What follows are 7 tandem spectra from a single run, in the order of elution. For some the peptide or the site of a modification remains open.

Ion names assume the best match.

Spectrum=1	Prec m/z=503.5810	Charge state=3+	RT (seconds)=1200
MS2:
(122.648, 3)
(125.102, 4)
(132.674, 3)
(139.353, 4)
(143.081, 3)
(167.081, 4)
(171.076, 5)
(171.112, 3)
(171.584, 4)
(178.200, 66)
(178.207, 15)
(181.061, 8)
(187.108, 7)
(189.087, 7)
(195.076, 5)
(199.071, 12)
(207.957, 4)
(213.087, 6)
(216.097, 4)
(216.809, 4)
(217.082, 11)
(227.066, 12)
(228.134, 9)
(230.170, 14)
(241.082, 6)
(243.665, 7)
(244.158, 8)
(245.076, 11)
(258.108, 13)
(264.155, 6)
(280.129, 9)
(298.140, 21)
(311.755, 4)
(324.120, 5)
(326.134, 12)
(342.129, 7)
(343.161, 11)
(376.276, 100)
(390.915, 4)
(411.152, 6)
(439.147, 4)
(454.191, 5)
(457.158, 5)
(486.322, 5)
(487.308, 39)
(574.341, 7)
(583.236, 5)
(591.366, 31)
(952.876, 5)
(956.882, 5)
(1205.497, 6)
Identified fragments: no assignments
Peptide: unidentified

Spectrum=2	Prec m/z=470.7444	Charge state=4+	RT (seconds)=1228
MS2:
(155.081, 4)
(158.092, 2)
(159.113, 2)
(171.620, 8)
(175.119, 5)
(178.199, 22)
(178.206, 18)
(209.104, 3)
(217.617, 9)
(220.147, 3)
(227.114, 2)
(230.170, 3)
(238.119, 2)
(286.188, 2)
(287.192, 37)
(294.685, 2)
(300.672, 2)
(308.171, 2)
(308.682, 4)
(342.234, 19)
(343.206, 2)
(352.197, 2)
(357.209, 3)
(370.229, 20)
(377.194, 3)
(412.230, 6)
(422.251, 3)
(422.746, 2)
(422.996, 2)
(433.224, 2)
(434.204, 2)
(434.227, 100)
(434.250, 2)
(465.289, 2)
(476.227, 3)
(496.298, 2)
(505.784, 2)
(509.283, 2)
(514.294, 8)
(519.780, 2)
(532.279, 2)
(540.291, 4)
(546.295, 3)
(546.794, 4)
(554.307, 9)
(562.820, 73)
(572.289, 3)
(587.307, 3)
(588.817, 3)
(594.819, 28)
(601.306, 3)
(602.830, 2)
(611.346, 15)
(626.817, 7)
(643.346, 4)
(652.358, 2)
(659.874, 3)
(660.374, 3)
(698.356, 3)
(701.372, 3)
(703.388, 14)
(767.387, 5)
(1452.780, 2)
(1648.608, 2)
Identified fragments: no assignments
Peptide: unassigned

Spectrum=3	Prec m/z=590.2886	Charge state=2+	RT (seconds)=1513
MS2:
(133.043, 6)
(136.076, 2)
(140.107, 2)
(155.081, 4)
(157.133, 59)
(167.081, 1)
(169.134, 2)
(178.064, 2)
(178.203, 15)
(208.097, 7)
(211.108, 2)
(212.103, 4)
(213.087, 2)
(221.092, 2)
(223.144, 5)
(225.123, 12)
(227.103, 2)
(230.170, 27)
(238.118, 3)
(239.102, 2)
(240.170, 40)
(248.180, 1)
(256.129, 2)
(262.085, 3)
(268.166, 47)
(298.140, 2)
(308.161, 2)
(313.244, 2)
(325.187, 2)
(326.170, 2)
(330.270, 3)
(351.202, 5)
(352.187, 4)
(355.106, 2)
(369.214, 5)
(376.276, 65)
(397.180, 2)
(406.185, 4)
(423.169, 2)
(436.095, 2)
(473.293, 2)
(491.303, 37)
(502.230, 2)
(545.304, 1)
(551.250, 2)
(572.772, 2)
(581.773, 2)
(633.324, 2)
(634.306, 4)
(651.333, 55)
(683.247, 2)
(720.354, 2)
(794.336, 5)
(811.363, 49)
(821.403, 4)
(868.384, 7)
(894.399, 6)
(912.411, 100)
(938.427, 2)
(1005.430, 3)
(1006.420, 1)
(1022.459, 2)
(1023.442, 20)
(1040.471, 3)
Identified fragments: no assignments
Peptide: unassigned

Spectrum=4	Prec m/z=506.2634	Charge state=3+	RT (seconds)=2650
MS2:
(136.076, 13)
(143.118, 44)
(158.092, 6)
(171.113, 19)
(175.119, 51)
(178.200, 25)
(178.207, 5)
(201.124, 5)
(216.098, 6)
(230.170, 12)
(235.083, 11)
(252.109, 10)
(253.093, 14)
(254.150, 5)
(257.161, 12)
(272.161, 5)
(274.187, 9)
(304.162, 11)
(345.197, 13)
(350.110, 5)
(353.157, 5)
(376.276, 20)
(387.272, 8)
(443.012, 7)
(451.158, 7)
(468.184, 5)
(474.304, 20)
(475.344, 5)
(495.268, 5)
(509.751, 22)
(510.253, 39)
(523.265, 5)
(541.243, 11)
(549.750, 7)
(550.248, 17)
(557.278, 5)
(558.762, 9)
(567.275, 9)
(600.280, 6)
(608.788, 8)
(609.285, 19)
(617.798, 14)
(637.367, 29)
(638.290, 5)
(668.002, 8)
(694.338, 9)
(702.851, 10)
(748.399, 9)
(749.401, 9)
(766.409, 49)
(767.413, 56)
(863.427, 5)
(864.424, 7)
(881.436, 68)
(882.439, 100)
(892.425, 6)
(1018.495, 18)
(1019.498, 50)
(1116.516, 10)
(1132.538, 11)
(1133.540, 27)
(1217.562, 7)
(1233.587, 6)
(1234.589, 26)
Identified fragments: no assignments
Peptide: no peptide assigned

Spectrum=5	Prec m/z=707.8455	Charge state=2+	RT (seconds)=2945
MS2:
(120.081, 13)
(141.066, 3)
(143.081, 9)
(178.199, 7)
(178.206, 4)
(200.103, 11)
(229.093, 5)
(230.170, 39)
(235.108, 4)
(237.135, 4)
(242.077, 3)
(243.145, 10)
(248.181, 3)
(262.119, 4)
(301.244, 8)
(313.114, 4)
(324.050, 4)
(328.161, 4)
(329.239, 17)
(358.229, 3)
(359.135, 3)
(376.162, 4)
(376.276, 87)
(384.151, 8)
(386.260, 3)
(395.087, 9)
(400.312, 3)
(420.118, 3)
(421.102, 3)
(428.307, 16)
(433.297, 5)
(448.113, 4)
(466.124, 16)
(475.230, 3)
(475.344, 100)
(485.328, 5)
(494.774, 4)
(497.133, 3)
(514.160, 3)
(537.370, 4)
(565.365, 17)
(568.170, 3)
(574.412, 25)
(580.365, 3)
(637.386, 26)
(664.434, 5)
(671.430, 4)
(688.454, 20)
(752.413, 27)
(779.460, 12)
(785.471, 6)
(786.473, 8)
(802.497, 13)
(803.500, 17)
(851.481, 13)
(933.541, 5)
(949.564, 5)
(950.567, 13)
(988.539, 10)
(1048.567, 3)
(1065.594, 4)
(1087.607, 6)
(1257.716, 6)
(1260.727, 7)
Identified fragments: no assignments
Peptide: no reliable match

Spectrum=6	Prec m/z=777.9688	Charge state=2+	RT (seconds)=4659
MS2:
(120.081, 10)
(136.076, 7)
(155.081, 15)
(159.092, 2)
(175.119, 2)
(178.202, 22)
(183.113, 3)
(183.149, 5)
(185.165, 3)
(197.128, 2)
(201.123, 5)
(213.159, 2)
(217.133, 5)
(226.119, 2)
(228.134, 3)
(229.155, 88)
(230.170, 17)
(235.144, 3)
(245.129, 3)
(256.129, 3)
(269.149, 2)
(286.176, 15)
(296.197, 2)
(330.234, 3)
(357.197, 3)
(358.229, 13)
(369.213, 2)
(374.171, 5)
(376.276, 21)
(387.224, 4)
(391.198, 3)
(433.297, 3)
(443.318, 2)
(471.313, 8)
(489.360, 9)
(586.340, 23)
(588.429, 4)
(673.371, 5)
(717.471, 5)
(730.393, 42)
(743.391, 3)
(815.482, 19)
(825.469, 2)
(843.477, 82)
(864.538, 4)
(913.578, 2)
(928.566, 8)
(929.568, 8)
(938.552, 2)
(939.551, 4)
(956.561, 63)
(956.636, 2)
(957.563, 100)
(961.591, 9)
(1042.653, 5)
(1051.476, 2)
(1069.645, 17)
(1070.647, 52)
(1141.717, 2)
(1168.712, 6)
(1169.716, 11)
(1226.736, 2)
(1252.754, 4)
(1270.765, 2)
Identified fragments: no assignments
Peptide: no reliable match

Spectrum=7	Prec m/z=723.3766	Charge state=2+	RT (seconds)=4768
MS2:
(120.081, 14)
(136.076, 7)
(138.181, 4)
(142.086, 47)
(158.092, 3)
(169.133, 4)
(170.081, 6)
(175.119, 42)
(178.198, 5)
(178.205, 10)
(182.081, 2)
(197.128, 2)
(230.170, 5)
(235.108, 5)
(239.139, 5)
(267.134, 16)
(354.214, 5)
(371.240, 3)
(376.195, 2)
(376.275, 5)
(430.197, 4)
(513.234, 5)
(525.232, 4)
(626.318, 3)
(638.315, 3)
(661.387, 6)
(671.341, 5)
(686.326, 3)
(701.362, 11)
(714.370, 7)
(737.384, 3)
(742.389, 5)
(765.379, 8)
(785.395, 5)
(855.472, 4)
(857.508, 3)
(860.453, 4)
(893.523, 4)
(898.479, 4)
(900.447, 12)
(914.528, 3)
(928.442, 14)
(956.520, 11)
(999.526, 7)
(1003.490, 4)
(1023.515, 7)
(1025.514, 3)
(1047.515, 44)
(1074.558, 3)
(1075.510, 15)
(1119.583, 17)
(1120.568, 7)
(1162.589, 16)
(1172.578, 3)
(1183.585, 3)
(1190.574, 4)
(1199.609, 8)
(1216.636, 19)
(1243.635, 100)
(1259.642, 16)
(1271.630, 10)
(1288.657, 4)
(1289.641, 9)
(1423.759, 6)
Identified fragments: no assignments
Peptide: unidentified

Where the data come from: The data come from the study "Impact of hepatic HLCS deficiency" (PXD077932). The specimen is from Mus musculus. Sample conditions: run type: fraction series; material: liver; genotype: Hlcs floxed; time: 24 h fasted; tmt mix: eGFP-injected control and iCre-injected Hlcs liver knockout; fraction: 8. enzyme=trypsin. Peptides were fragmented with HCD and the spectra were recorded on Orbitrap Fusion Lumos.